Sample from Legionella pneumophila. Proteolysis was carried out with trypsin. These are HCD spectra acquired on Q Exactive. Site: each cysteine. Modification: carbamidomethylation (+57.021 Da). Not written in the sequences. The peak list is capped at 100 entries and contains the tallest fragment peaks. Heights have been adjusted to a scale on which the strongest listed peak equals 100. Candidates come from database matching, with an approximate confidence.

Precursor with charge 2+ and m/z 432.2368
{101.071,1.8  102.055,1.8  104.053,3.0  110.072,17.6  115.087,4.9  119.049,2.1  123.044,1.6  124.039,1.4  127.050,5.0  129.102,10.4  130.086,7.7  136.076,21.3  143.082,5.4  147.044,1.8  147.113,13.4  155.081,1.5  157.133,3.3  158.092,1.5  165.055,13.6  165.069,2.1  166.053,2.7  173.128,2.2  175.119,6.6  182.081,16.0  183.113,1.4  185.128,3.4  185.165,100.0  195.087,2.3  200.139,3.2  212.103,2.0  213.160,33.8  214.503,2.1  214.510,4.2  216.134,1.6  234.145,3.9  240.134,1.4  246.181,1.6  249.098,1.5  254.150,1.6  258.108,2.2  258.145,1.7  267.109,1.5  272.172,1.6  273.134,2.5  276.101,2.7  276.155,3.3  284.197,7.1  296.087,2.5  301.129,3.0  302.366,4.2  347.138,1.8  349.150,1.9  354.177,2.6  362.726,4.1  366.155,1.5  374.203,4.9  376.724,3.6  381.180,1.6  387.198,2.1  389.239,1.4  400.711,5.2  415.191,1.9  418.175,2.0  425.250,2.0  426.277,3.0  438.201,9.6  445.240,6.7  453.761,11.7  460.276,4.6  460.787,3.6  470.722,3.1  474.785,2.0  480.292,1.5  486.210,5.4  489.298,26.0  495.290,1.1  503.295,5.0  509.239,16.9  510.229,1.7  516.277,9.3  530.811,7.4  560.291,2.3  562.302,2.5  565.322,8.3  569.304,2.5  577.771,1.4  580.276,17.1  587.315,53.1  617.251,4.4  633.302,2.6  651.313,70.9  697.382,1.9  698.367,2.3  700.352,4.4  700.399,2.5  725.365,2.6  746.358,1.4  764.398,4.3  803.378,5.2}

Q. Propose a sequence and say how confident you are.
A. VIAAAGM(+15.99)SK
Est. probability: 0.99

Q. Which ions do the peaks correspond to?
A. imm(M) 104.05 | internal AA-28 115.09 | y1-18 129.10 | y1-17 130.09 | internal AA 143.08 | y1 147.11 | internal IA-28 157.13 | internal IA 185.13 | a2 185.17 | b2 213.16 | y2-18 216.13 | y2 234.15 | internal AGM(+15.99) 276.10 | b3 284.20 | internal AAGM(+15.99) 347.14 | y4-64 374.20 | y3 381.18 | y4 438.20 | y5-64 445.24 | y5 509.24 | y6-64 516.28 | y6 580.28 | y7-64 587.32 | y7-18 633.30 | y7 651.31 | y8-64 700.40 | y8 764.40

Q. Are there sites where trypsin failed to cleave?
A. Zero.

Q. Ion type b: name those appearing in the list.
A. b2 and b3.

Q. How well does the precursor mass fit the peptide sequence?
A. Theory gives m/z 432.2364; the error is then +0.9 ppm.

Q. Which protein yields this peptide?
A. Oligoketide cyclase/lipid transport protein (ratA, A0A131MLJ1), residues 52 to 60 (not unique: other genes encoding it, 3).